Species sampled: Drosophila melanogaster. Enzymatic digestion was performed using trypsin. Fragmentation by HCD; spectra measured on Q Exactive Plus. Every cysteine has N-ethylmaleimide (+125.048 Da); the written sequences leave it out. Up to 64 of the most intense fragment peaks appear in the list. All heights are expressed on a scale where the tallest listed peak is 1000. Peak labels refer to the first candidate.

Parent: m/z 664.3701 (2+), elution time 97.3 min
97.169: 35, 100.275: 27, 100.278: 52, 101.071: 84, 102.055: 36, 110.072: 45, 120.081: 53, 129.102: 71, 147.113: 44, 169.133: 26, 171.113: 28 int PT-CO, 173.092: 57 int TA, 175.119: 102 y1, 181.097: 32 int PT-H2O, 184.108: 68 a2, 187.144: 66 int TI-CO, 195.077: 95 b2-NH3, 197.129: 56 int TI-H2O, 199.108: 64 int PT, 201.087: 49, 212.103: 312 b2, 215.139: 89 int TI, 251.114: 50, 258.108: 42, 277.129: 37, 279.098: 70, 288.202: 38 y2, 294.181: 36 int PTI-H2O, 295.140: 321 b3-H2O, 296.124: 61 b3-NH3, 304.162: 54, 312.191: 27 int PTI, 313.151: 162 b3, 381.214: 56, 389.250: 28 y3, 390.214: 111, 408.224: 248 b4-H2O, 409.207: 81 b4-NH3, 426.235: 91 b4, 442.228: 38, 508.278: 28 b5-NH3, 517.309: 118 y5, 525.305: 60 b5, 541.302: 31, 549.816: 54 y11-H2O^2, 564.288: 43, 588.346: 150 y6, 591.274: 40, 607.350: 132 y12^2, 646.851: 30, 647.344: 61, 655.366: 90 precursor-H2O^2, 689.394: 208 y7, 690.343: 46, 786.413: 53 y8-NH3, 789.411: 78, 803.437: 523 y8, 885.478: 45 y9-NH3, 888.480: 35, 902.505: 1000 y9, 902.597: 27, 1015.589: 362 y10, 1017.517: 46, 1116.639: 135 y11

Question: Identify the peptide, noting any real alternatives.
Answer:
- NPTIVNTAGATIR | confident

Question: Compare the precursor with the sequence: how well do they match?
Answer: By calculation the m/z is 664.3701, which means an error of +0.1 ppm.